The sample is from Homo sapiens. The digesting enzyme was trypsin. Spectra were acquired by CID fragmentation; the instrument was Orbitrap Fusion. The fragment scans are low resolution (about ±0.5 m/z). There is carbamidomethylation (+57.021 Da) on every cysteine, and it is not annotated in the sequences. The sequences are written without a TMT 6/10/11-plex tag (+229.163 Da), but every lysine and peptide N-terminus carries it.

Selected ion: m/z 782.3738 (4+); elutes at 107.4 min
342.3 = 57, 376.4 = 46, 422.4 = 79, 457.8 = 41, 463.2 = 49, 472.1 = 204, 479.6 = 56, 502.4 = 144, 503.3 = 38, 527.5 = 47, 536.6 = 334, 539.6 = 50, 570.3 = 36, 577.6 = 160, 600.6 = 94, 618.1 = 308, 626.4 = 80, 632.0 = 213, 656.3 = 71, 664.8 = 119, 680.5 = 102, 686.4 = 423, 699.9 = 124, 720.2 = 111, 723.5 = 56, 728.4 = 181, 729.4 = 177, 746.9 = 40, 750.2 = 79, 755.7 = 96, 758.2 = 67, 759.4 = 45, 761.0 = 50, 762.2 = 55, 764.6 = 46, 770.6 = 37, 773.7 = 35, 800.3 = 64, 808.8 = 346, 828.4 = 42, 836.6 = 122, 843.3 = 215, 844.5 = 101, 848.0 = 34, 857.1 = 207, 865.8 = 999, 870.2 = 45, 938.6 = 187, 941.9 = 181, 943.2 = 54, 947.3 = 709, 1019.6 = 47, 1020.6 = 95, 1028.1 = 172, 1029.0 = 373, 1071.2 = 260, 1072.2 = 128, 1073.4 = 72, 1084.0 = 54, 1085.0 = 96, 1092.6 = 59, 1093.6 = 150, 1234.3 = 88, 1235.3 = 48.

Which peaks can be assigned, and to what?
ion	m/z
y1 +K	376.4
y3 +LH	626.4
y8(2+)	600.6
y11(2+) +CQQ	808.8
y12(2+) +N	865.8
y12(3+)	577.6
y13(2+) +Y	947.3
y13(3+)	632.0
y14(3+) +Y	686.4
b3 +NAS	502.4
b5 +PE	728.4
b6 +D	843.3
b9 +VEY	1234.3
b12(2+) +YNC	836.6
b3 iso1	503.3
b9 iso1	1235.3

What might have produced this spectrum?
NASPEDVEYYNCQQELTDDLHK
Probability correct: 0.99

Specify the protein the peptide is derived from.
Chromodomain-helicase-DNA-binding protein 1 (CHD1, O14646), residues 365 to 386.

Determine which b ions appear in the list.
b3, b5, b6, b9 and b12.

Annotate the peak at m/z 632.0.
That peak, m/z 632.0, is y13(3+): the last 13 residues (YNCQQELTDDLHK), charge 3+.